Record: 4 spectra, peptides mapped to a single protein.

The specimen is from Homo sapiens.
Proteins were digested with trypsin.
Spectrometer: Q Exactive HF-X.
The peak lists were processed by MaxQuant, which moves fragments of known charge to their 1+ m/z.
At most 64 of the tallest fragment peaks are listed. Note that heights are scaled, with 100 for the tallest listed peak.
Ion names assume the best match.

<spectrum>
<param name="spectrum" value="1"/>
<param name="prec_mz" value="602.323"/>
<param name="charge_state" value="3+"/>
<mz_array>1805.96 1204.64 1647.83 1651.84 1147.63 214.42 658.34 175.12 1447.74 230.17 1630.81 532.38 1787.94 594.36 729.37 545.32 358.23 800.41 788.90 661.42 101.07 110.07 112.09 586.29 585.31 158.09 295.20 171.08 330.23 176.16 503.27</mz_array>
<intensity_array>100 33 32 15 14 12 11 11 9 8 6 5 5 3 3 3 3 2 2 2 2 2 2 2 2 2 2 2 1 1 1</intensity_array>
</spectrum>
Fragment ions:
  175.12 y1 +R
  532.38 y2 +K(+229.16)
  661.42 y3 +E
  1147.63 y8
  1447.74 y11 +GQD
  358.23 b1 +(+229.16)-Q
  658.34 b4 +GQD
  729.37 b5 +A
  800.41 b6 +A
  158.09 y1-NH3
  330.23 a1
  101.07 immonium Q
  112.09 immonium R-NH3
  230.17 whole tag
Putative IDs:
1. (+229.16)-QGQDAAQSEEK(+229.16)R (confident, 99%)

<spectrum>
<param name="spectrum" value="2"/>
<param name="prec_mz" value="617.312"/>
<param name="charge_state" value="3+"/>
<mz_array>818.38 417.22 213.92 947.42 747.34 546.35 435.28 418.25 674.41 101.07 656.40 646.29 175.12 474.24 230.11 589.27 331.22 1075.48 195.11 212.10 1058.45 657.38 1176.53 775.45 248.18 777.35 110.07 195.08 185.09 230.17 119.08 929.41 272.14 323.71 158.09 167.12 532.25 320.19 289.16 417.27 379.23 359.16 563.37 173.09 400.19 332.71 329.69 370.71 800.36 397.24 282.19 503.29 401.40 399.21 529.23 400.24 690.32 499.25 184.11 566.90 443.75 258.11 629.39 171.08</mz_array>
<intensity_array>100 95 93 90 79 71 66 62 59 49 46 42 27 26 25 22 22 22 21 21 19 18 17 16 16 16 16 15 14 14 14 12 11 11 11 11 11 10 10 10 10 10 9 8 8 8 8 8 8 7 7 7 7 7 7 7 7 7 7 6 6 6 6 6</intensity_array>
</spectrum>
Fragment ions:
  175.12 y1 +R
  289.16 y2 +N
  417.22 y3 +Q
  532.25 y4 +D
  646.29 y5 +N
  747.34 y6 +T
  818.38 y7 +A
  947.42 y8 +E
  1075.48 y9 +Q
  1176.53 y10 +T
  546.35 b3 +TSK(+229.16)
  674.41 b4 +Q
  775.45 b5 +T
  158.09 y1-NH3
  272.14 y2-NH3
  399.21 y3-H2O
  400.19 y3-NH3
  800.36 y7-H2O
  929.41 y8-H2O
  1058.45 y9-NH3
  529.23 y9-H2O^2
  171.08 b2-H2O
  656.40 b4-H2O
  657.38 b4-NH3
  379.23 b5-H2O^2
  173.09 internal-AT
  212.10 internal-QT-H2O
  230.11 internal-QT
  258.11 internal-QE
  359.16 internal-TQE
  101.07 immonium Q
  230.17 whole tag
Putative IDs:
1. TSK(+229.16)QTQEATNDQNR (confident, 99%)

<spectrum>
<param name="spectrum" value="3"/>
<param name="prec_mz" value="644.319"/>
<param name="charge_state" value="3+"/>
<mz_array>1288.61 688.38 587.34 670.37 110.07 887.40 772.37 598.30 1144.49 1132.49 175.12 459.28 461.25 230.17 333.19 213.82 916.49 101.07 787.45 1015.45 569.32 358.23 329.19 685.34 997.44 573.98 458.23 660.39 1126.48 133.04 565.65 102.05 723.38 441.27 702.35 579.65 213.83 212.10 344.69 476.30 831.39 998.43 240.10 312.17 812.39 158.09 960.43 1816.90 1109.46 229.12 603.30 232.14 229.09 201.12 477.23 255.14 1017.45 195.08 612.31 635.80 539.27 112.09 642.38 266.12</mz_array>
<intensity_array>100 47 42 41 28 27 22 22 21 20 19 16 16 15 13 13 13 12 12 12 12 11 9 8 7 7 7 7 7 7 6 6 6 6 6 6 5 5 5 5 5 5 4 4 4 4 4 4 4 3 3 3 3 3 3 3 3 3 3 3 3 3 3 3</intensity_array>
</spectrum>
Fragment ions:
  175.12 y1 +R
  232.14 y2 +G
  333.19 y3 +T
  461.25 y4 +Q
  598.30 y5 +H
  685.34 y6 +S
  772.37 y7 +S
  887.40 y8 +D
  1015.45 y9 +Q
  1144.49 y10 +E
  358.23 b2 +(+229.16)-GA
  459.28 b3 +T
  587.34 b4 +Q
  688.38 b5 +T
  787.45 b6 +V
  916.49 b7 +E
  158.09 y1-NH3
  997.44 y9-H2O
  998.43 y9-NH3
  1126.48 y10-H2O
  441.27 b3-H2O
  569.32 b4-H2O
  670.37 b5-H2O
  660.39 a5
  201.12 internal-TV
  229.12 internal-VE
  266.12 internal-HQ
  101.07 immonium Q
  102.05 immonium E
  110.07 immonium H
  112.09 immonium R-NH3
  230.17 whole tag
Putative IDs:
1. (+229.16)-GATQTVEQDSSHQTGR (confident, 99%)

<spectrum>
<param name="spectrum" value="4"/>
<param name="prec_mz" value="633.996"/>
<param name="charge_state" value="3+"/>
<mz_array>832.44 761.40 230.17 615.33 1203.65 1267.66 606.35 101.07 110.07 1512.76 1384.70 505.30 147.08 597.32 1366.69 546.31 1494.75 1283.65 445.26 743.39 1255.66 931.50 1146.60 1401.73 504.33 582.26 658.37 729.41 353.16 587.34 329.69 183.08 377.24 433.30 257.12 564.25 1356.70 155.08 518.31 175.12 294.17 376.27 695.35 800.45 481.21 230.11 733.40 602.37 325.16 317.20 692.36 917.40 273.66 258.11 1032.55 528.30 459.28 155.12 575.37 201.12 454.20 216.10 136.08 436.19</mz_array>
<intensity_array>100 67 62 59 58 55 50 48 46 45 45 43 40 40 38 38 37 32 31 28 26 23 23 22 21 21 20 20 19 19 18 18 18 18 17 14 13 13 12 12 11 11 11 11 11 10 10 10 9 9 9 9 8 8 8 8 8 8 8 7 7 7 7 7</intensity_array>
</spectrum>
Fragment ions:
  147.08 y2 +AG
  317.20 b1 +(+229.16)-S
  445.26 b2 +Q
  546.31 b3 +T
  761.40 b5 +SQ
  832.44 b6 +A
  931.50 b7 +V
  1032.55 b8 +T
  1146.60 b10 +GG
  1283.65 b11 +H
  1384.70 b12 +T
  1512.76 b13 +Q
  257.12 y3-H2O
  258.11 y3-NH3
  528.30 b3-H2O
  615.33 b4-H2O
  743.39 b5-H2O
  1366.69 b12-H2O
  1494.75 b13-H2O
  518.31 a3
  733.40 a5
  1255.66 a11
  1356.70 a12
  201.12 internal-VT
  216.10 internal-SQ
  230.11 internal-QT
  353.16 internal-TGGH
  101.07 immonium Q
  110.07 immonium H
  230.17 whole tag
Putative IDs:
1. (+229.16)-SQTSQAVTGGHTQIQAG (confident, 99%)

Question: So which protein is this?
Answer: Cornulin (CRNN, Q9UBG3).

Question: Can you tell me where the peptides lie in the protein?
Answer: GATQTVEQDSSHQTGR (237-252), TSKQTQEATNDQNR (253-266), SQTSQAVTGGHTQIQAG (336-352), QGQDAAQSEEKR (468-479).

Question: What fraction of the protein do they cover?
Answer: Together they cover 59 out of 495 residues (12%).